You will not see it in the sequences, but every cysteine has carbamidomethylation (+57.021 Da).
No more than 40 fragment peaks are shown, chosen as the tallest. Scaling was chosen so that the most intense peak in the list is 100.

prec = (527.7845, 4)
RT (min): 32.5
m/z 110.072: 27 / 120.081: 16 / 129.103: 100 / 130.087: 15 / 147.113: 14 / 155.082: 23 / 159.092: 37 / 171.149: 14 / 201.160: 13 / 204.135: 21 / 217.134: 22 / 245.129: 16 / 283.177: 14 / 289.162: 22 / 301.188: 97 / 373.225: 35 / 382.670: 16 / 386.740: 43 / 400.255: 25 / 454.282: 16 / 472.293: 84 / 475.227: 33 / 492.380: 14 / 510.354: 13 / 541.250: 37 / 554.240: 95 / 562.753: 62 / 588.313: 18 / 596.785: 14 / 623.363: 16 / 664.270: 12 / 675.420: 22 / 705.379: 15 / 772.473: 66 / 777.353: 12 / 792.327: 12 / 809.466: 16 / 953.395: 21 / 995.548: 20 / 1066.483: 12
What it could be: {"[Carbamyl]-KAQDEGHLSDIVPFKVPGK": "30%"}
Precursor neutral mass: 2107.109 Da
Fragment matches:
110.072	immonium H
120.081	immonium F
129.103	y1-H2O
130.087	y1-NH3
147.113	y1
155.082	int PG
204.135	y2
217.134	int PF-CO
245.129	int PF
283.177	y3-H2O
301.188	y3
373.225	int PFK
386.740	y7 2+
400.255	y4
472.293	int VPFK
554.240	b10-NH3 2+
562.753	b10 2+
675.420	y6
772.473	y7
792.327	b7-NH3

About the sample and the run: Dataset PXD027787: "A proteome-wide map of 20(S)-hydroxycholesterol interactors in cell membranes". The sample originates from Mus musculus. Sample details: strain: NIH3T3; material: cell lysate; extract: biotinylated 20(S)-hydroxycholesterol probe pulldown. For digestion, trypsin was used. Fragmentation technique: HCD.